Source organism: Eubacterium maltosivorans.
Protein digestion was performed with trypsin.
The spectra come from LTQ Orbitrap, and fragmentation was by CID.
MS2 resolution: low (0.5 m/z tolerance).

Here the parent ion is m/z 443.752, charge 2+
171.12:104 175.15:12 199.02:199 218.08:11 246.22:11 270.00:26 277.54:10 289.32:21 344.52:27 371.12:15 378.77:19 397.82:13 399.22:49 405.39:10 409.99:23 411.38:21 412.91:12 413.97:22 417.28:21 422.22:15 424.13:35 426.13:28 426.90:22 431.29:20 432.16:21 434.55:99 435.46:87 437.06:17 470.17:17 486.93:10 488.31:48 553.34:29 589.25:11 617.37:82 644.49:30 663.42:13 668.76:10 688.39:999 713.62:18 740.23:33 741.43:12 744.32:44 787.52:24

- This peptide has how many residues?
  It has 9 residues.

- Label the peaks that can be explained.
  y(3) 289.32
y(4) 417.28
y(5) 488.31
y(6) 617.37
y(7) 688.39
y(8) 787.52
b(2) 199.02
b(4) 399.22
b(8) 740.23
a(2) 171.12
parent-H2O++ 434.55

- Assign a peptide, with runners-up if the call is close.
    VVAEAQAAK, probability 99%